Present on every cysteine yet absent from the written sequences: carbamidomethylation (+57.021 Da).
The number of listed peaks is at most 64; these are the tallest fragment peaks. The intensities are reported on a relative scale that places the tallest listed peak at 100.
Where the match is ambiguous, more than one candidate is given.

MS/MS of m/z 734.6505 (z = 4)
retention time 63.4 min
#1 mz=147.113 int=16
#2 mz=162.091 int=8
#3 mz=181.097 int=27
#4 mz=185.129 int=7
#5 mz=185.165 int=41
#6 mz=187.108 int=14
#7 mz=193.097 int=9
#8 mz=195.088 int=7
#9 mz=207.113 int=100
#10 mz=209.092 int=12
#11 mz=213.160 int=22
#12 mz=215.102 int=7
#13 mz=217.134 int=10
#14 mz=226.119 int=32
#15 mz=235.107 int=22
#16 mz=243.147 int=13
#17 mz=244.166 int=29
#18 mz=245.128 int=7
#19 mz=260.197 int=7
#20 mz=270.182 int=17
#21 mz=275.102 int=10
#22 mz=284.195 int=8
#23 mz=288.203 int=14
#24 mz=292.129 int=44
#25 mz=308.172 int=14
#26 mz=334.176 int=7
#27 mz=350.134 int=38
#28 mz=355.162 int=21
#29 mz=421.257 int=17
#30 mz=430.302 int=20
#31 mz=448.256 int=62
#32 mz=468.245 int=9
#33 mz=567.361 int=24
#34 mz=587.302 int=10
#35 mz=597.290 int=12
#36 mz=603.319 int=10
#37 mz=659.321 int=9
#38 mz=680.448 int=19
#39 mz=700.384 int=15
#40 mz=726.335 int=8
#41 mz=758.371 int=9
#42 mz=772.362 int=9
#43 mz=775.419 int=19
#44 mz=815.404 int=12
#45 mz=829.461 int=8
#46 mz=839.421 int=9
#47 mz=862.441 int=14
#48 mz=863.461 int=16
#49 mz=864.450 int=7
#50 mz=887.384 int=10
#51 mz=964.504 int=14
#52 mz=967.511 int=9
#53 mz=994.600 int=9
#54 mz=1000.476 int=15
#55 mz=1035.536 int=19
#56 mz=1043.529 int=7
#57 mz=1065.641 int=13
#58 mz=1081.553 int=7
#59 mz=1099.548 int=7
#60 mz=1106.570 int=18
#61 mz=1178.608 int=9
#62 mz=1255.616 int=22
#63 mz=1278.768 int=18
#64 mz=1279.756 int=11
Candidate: SFDVNKPGAEIEELKGGVAGGSILHGLLK - good, 90%
Modifications: none
Share of listed intensity explained: 37%
Taxon: Madurella mycetomatis
Labelled peaks:
* 207.113 = a2
* 350.134 = b3
* 226.119 = internal-PGA
* 567.361 = y5
* 235.107 = b2
* 355.162 = internal-PGAE
* 430.302 = y4
* 680.448 = y6
* 421.257 = internal-ILHG
* 147.113 = y1
* 308.172 = internal-LHG
* 243.147 = internal-KGG
* 1065.641 = y11
* 597.290 = internal-PGAEIE
* 994.600 = y10
* 468.245 = internal-PGAEI
* 284.195 = internal-GLL
* 260.197 = y2
Probably co-isolated: GIPTVIDSYAEFR/2 at m/z 734.38, with y6 772.362, y7 887.384, y8 1000.476, y9 1099.548

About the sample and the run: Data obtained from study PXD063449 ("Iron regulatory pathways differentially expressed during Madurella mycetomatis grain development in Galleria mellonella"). Sample origin: Madurella mycetomatis. Sample conditions: strain: MM55; material: mycelia; treatment: iron limitation; time: 7 days; medium: iron-deplete yeast nitrogen base with glucose and glutamine, pH 6.5; extract: SDS lysate, FASP tryptic digest. The proteins were cleaved with trypsin. Note that the data were acquired on Q Exactive with HCD fragmentation.